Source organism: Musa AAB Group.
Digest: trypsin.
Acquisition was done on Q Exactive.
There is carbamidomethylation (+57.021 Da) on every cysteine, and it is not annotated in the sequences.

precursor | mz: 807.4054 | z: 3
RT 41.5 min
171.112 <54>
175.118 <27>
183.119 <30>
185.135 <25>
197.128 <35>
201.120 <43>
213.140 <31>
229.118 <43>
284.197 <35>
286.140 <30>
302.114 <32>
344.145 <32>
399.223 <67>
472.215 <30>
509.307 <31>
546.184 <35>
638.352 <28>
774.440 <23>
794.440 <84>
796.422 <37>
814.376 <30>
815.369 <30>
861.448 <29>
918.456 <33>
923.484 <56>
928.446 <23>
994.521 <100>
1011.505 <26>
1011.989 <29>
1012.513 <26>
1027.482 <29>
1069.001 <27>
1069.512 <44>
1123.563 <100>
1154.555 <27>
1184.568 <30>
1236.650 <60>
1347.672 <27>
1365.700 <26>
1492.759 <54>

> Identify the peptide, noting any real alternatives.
{"LGIDWDEVGAQLEAEGVESFKK": "99%"}

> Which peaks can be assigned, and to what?
509.31 y4
638.35 y5 +E
794.44 y7 +GV
923.48 y8 +E
994.52 y9 +A
1123.56 y10 +E
1236.65 y11 +L
1492.76 y14 +GAQ
796.42 y15^2 +V
918.46 y17^2 +DE
1011.51 y18^2 +W
1069.00 y19^2 +D
171.11 b2 +LG
284.20 b3 +I
399.22 b4 +D
928.45 b8
1184.57 b11 +GAQ
1347.67 y12-NH3
229.12 internal ID
286.14 internal GID
302.11 internal DW
344.15 internal DEV
546.18 internal DWDE

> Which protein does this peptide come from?
(wild Malaysian banana) hypothetical protein (GSMUA_78010.1, A0A804I604, Musa acuminata), residues 396 to 417.

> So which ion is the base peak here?
m/z 994.521, ion y9, the last 9 residues (AEGVESFKK), charge 1+.

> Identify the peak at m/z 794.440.
At m/z 794.440 the ion is y7, which denotes the last 7 residues (GVESFKK), charge 1+.